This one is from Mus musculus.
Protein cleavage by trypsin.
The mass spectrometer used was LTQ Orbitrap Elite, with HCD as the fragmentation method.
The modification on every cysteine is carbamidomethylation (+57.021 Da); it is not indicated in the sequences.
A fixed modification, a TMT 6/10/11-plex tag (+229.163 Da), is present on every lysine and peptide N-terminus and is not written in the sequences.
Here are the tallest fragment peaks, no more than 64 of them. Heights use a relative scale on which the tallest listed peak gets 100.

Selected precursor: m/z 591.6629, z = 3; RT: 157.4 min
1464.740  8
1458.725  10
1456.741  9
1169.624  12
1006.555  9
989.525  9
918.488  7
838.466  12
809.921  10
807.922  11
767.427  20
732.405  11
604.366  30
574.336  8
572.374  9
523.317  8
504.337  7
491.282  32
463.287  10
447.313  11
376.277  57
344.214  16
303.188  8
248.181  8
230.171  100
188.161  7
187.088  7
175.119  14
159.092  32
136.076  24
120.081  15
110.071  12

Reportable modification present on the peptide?
No modification to report.

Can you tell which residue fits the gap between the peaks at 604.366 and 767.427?
The interval measures 163.061 and matches tyrosine (Y), residue mass 163.063.

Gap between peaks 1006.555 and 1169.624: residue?
Observed difference: 163.069. Matching residue: tyrosine (Y). Residue mass: 163.063.

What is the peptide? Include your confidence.
NFLYAWCGKR 0.99

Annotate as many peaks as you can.
m/z 120.08: imm(F)
m/z 136.08: imm(Y)
m/z 159.09: imm(W)
m/z 175.12: y1
m/z 230.17: cleaved tag
m/z 344.21: b1
m/z 463.29: a2
m/z 491.28: b2
m/z 572.37: y3-NH3
m/z 604.37: b3
m/z 732.41: y4-NH3
m/z 767.43: b4
m/z 838.47: b5
m/z 918.49: y5-NH3
m/z 989.53: y6-NH3
m/z 1006.56: y6
m/z 1169.62: y7

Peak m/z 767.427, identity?
m/z 767.427 = b4; the first 4 residues (NFLY), charge 1+.

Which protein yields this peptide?
ATP-dependent RNA helicase A (Dhx9, O70133), residues 6 to 15.

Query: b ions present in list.
b1, b2, b3, b4 and b5.